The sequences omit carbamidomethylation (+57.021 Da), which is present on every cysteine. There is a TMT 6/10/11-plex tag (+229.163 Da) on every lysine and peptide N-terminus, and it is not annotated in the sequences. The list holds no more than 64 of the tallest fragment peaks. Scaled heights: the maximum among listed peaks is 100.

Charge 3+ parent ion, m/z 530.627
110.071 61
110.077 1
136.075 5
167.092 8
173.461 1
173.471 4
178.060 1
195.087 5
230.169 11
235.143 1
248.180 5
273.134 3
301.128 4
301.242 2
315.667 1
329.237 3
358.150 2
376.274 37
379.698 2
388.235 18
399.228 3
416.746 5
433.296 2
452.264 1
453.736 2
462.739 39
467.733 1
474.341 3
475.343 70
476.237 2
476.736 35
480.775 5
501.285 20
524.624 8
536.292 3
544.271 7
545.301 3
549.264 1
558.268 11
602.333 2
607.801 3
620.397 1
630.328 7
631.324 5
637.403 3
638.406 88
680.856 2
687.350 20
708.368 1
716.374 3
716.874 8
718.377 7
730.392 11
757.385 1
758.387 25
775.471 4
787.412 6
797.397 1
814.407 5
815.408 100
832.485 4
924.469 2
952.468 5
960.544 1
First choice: VGDEGAGHYVK, 0.99
Calculated monoisotopic mass: 1588.8615 Da; Matched intensity: 85%; Cleavages seen: 9 of 10; Protein match: 6-phosphogluconate dehydrogenase, decarboxylating (CTHT_0060270, G0SEZ8); Protein positions: 211-221; Termini: one end was not made by the enzyme; Residues the ladder does not order: G2-D3
Interpreted peaks:
110.071 61 imm. H
110.077 1 n/a
136.075 5 imm. Y
167.092 8 internal GH-CO
173.461 1 n/a
173.471 4 n/a
178.060 1 n/a
195.087 5 internal GH
230.169 11 cleaved tag
235.143 1 n/a
248.180 5 n/a
273.134 3 internal HY-CO
301.128 4 internal HY
301.242 2 a1
315.667 1 n/a
329.237 3 b1
358.150 2 internal GHY
376.274 37 y1
379.698 2 n/a
388.235 18 y4(2+)
399.228 3 n/a
416.746 5 y5(2+)
433.296 2 n/a
452.264 1 y6(2+)
453.736 2 n/a
462.739 39 n/a
467.733 1 b8-H2O(2+)
474.341 3 n/a
475.343 70 y2
476.237 2 n/a
476.736 35 b8(2+)
480.775 5 y7(2+)
501.285 20 b3
524.624 8 prec-H2O(3+)
536.292 3 y8-H2O(2+)
544.271 7 n/a
545.301 3 y8(2+)
549.264 1 b9-H2O(2+)
558.268 11 b9(2+)
602.333 2 a4
607.801 3 b10(2+)
620.397 1 y3-H2O
630.328 7 b4
631.324 5 y10(2+)
637.403 3 n/a
638.406 88 y3
680.856 2 n/a
687.350 20 b5
708.368 1 n/a
716.374 3 n/a
716.874 8 n/a
718.377 7 n/a
730.392 11 a6
757.385 1 n/a
758.387 25 b6
775.471 4 y4
787.412 6 a7
797.397 1 b7-H2O
814.407 5 n/a
815.408 100 b7
832.485 4 y5
924.469 2 a8
952.468 5 b8
960.544 1 y7

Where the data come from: Derived from Thermochaetoides thermophila. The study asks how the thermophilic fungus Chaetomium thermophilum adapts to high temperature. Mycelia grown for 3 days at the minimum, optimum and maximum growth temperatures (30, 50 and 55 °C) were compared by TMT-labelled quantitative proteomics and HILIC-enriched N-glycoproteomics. Sample details: strain: CGMCC 3.17990; material: mycelium; medium: CCM medium; time: 3 days growth; temperature: 30, 50 and 55 °C mixed in one TMT set; fraction: 11. Digestion of the proteins employed trypsin. Acquired on Q Exactive Plus with HCD.